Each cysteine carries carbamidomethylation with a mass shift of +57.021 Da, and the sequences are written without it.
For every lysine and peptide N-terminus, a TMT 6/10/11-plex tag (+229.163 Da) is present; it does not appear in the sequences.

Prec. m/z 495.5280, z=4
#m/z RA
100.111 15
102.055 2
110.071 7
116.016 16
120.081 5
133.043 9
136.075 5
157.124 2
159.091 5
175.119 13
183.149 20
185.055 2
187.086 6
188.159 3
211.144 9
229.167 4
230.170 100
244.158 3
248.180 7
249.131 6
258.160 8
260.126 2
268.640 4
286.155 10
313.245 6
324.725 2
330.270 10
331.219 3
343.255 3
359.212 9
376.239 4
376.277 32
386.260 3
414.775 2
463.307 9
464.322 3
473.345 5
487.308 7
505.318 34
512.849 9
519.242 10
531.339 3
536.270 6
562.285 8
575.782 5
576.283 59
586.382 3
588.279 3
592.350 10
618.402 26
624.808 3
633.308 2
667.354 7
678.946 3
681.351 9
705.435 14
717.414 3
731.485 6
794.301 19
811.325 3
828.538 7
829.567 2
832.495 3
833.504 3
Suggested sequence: ECCDKPLLEK, 0.99
Modified residues: only the fixed ones | Theoretical neutral mass: 1978.0836 Da | Matched intensity: 55% | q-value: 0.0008 | Source protein: Albumin (ALB, P02769) | Location: 300-309 | Species: Bos taurus | Observed mass: 1978.083 Da
Fragment assignments: 376.277 [y1], 505.318 [y2], 618.402 [y3], 731.485 [y4], 828.538 [y5], 414.775 [y5²⁺], 359.212 [b1], 519.242 [b2], 794.301 [b4], 576.283 [b5²⁺], 624.808 [b6²⁺], 681.351 [b7²⁺], 487.308 [y2-H2O], 244.158 [y2-H2O²⁺], 331.219 [a1], 102.055 [imm(E)], 133.043 [imm(C(cam))], 230.170 [cleaved tag]

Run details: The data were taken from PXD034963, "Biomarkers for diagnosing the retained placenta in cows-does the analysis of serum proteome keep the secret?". The sample was sourced from Bos taurus. The sample: material: serum; time: 12-24 h after calving; mixed groups: retained placenta and physiologic puerperium samples plus pooled internal standard. The sample was digested using trypsin. Run on Q Exactive.